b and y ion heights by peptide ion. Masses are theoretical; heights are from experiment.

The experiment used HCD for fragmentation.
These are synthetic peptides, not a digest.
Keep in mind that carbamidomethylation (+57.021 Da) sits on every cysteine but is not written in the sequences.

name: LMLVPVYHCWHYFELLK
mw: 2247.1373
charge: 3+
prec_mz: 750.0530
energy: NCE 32
peaks:
  - [147.113, 10, "y1"]
  - [245.132, 98, "b2"]
  - [260.197, 8, "y2"]
  - [358.216, 55, "b3"]
  - [373.281, 8, "y3"]
  - [457.284, 4, "b4"]
  - [502.324, 4, "y4"]
  - [648.316, 1, "y9^2"]
  - [649.392, 6, "y5"]
  - [716.845, 12, "y10^2"]
  - [798.377, 18, "y11^2"]
  - [812.455, 6, "y6"]
  - [847.911, 5, "y12^2"]
  - [873.918, 1, "b13^2"]
  - [896.437, 100, "y13^2"]
  - [945.972, 13, "y14^2"]
  - [949.514, 7, "y7"]
  - [1002.514, 8, "y15^2"]
  - [1068.034, 3, "y16^2"]
  - [1135.594, 6, "y8"]
  - [1295.624, 10, "y9"]
  - [1432.683, 4, "y10"]
  - [1595.746, 1, "y11"]

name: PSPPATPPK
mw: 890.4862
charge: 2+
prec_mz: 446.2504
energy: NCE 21
peaks:
  - [147.113, 1, "y1"]
  - [185.092, 24, "b2"]
  - [244.166, 1, "y2"]
  - [282.145, 1, "b3"]
  - [305.682, 1, "y6^2"]
  - [341.218, 5, "y3"]
  - [354.208, 100, "y7^2"]
  - [397.724, 3, "y8^2"]
  - [442.266, 1, "y4"]
  - [450.235, 1, "b5"]
  - [513.303, 1, "y5"]
  - [551.282, 3, "b6"]
  - [610.356, 8, "y6"]
  - [648.335, 1, "b7"]
  - [707.409, 42, "y7"]
  - [794.441, 8, "y8"]

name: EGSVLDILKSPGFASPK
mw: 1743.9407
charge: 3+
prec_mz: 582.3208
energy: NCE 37
peaks:
  - [147.113, 17, "y1"]
  - [187.071, 10, "b2"]
  - [244.166, 100, "y2"]
  - [274.103, 7, "b3"]
  - [275.155, 1, "y5^2"]
  - [331.198, 40, "y3"]
  - [352.192, 28, "y7^2"]
  - [395.708, 3, "y8^2"]
  - [402.235, 15, "y4"]
  - [459.756, 19, "y9^2"]
  - [486.256, 1, "b5"]
  - [516.298, 10, "y10^2"]
  - [521.793, 1, "b10^2"]
  - [549.303, 11, "y5"]
  - [572.840, 10, "y11^2"]
  - [601.283, 1, "b6"]
  - [606.325, 26, "y6"]
  - [630.353, 26, "y12^2"]
  - [686.895, 24, "y13^2"]
  - [703.377, 98, "y7"]
  - [714.367, 1, "b7"]
  - [736.430, 2, "y14^2"]
  - [779.946, 1, "y15^2"]
  - [790.409, 96, "y8"]
  - [799.925, 1, "b16^2"]
  - [808.456, 2, "y16^2"]
  - [918.504, 45, "y9"]
  - [1031.588, 20, "y10"]
  - [1042.578, 1, "b10"]
  - [1144.672, 3, "y11"]
  - [1259.699, 4, "y12"]
  - [1372.783, 1, "y13"]

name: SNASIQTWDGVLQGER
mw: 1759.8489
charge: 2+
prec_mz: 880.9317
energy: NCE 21
peaks:
  - [175.119, 13, "y1"]
  - [202.082, 12, "b2"]
  - [273.119, 23, "b3"]
  - [304.162, 5, "y2"]
  - [360.151, 26, "b4"]
  - [361.183, 47, "y3"]
  - [473.235, 26, "b5"]
  - [489.242, 36, "y4"]
  - [601.294, 27, "b6"]
  - [602.326, 65, "y5"]
  - [644.818, 7, "y11^2"]
  - [701.360, 11, "y12^2"]
  - [702.342, 30, "b7"]
  - [744.876, 11, "y13^2"]
  - [758.416, 48, "y7"]
  - [780.394, 27, "y14^2"]
  - [837.416, 5, "y15^2"]
  - [873.442, 68, "y8"]
  - [888.421, 15, "b8"]
  - [1003.448, 15, "b9"]
  - [1059.522, 70, "y9"]
  - [1159.538, 17, "b11"]
  - [1160.569, 100, "y10"]
  - [1272.622, 14, "b12"]
  - [1288.628, 99, "y11"]
  - [1400.680, 13, "b13"]
  - [1401.712, 22, "y12"]
  - [1488.744, 15, "y13"]
  - [1586.745, 5, "b15"]

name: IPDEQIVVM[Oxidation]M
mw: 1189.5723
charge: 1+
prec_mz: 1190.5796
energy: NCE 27
peaks:
  - [211.144, 2, "b2"]
  - [297.094, 9, "y2"]
  - [326.171, 2, "b3"]
  - [396.162, 9, "y3"]
  - [455.214, 7, "b4"]
  - [495.231, 4, "y4"]
  - [583.272, 100, "b5"]
  - [608.315, 6, "y5"]
  - [696.356, 93, "b6"]
  - [736.373, 4, "y6"]
  - [795.425, 99, "b7"]
  - [865.416, 1, "y7"]
  - [894.493, 64, "b8"]
  - [1041.529, 22, "b9"]
  - [1077.495, 8, "y9"]